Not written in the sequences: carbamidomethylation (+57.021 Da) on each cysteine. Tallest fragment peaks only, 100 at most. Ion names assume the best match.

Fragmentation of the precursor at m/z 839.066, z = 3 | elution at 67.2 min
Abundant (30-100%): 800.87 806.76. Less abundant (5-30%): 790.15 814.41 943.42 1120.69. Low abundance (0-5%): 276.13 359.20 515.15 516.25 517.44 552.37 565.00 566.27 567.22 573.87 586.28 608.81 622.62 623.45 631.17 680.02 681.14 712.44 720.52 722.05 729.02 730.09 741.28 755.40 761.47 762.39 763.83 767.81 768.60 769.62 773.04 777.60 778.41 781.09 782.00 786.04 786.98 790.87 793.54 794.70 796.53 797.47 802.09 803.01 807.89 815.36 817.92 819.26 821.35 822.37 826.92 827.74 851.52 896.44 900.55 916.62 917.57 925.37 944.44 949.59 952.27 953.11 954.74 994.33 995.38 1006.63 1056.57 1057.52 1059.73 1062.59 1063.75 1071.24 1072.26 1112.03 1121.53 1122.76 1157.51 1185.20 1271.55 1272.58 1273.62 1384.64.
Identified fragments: b5-H3PO4 at 515.15, b10-H3PO4^2 at 517.44, b10^2 at 566.27, b11-H3PO4^2 at 573.87, b6-H3PO4 at 586.28, b12^2 at 680.02, y21^3 at 800.87, p-H3PO4^3 at 806.76, y7 at 814.41, y7 iso1 at 815.36, b17-H3PO4^2 at 900.55, y16^2 at 916.62, y8 at 943.42, y8 iso1 at 944.44, b17^2 at 949.59, y17^2 at 952.27, y9 at 1056.57, y9 iso1 at 1057.52, b20^2 at 1120.69, y11 at 1271.55, y11 iso1 at 1272.58, y12 at 1384.64
Assignment: DRSS[Phospho]SAPNVHINTIEPVNIDEK
Conf.: 0.45
Other contenders: DRSSS[Phospho]APNVHINTIEPVNIDEK (confidence 0.30); DRS[Phospho]SSAPNVHINTIEPVNIDEK (confidence 0.25)
Too few site-determining ions to place the modification firmly.
Protein: Isoform 1 of Serine/threonine-protein kinase B-raf (Braf, P28028-1)

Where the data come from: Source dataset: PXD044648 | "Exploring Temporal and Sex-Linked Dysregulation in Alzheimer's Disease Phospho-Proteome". This one is from Mus musculus. Sample details: material: hippocampus; time: 9 months of age; extract: TiO2-enriched phosphopeptides. Digestion of the proteins employed trypsin. The spectra come from LTQ Orbitrap Elite, and fragmentation was by CID. The fragment scans are low resolution (about ±0.5 m/z).